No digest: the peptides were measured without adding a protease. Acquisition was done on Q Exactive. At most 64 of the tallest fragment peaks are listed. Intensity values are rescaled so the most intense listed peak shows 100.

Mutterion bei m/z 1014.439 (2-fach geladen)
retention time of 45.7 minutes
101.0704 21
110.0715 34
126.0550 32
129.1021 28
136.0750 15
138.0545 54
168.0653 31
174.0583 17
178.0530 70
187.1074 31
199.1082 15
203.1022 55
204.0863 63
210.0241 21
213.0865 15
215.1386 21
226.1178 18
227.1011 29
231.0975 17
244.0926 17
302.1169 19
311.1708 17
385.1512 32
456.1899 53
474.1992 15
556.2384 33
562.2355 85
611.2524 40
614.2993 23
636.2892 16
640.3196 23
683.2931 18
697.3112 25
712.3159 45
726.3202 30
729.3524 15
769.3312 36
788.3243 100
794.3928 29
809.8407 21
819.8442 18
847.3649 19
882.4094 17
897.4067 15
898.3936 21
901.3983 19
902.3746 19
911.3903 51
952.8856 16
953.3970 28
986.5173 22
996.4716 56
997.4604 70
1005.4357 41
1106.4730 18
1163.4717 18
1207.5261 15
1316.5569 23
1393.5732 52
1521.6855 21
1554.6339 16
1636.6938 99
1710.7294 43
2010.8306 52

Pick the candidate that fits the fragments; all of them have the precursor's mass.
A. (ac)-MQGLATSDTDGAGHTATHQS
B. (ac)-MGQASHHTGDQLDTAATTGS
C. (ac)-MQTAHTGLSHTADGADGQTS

Answer: C

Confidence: 99%
Identified fragments: 101.07 (Q immonium) | 110.07 (H immonium) | 174.06 (b1+) | 244.09 (ADG internal) | 302.12 (b2+) | 385.15 (b3-H2O+) | 456.19 (b4-H2O+) | 474.20 (b4+) | 611.25 (b5+) | 697.31 (b13++) | 712.32 (b6+) | 769.33 (b7+) | 809.84 (b16-H2O++) | 847.36 (b17++) | 882.41 (b8+) | 902.37 (b18-H2O++) | 911.39 (b18++) | 953.40 (b19-NH3++) | 1005.44 (precursor-H2O++) | 1316.56 (y14+) | 1521.69 (b15+) | 1636.69 (b16+)